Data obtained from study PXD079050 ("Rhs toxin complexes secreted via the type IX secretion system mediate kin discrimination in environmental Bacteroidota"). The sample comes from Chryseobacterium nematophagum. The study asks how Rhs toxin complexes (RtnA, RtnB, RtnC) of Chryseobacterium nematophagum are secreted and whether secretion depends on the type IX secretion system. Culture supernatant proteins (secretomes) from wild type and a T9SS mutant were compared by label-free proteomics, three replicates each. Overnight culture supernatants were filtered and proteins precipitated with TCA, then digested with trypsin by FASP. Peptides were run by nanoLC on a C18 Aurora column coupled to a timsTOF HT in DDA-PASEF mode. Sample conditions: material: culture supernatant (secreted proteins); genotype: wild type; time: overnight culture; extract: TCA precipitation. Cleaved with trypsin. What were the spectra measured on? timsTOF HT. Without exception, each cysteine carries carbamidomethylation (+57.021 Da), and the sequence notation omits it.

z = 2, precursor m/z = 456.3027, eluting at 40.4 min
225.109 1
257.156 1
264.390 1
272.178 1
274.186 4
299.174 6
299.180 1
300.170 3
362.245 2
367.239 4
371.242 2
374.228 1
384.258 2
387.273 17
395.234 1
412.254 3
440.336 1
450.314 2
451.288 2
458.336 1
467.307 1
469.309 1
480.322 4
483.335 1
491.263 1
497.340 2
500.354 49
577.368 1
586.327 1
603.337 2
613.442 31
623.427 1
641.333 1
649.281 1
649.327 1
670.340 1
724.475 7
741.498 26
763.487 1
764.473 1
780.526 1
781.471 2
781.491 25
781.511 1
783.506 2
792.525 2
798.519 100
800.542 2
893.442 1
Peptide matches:
#1 VAQILVIR	98%
Molecular formula: C42H78N12O10
Calculated mass: 910.5964 Da
Error: -6.1 ppm
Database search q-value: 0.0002
Stretches of unproven order: V1-A2, V6-R8
Ion assignments: 500.354 is y4, 613.442 is y5, 741.498 is y6, 387.273 is y3, 724.475 is y6-NH3, 299.174 is b3, 412.254 is b4, 384.258 is a4, 483.335 is y4-NH3, 395.234 is b4-NH3